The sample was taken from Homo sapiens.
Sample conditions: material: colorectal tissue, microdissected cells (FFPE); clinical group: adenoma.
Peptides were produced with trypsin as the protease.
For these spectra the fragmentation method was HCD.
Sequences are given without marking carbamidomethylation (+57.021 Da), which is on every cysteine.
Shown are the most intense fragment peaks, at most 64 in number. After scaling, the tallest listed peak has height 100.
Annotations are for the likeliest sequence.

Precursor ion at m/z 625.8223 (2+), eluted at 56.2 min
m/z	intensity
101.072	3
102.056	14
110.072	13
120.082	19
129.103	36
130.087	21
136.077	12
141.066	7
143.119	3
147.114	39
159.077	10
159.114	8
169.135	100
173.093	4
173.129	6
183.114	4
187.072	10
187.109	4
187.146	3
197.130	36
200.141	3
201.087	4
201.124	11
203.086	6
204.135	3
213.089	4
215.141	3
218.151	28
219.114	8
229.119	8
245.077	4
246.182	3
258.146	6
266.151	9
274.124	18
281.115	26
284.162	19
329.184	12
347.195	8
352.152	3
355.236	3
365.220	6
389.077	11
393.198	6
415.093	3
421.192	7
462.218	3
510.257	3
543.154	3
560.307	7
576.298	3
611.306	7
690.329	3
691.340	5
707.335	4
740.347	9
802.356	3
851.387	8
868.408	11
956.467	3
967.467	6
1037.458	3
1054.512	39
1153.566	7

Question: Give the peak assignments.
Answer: 169.14 is a2; 147.11 is y1; 1054.51 is y9; 129.10 is y1-H2O; 197.13 is b2; 218.15 is y2; 130.09 is y1-NH3; 284.16 is b3; 102.06 is imm E; 136.08 is imm Y; 329.18 is y3-H2O; 868.41 is y7; 201.12 is y2-NH3; 266.15 is b3-H2O; 740.35 is y6; 347.20 is y3; 851.39 is y7-NH3; 159.11 is internal-VS-CO; 1153.57 is y10; 611.31 is y5; 967.47 is y8; 365.22 is b4-H2O; 201.09 is internal-EA; 187.11 is internal-VS; 173.09 is internal-EA-CO; 510.26 is y4; 200.14 is y2-H2O; 101.07 is imm Q

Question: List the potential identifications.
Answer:
#1 PVSVQETYEAK [very high, 99%]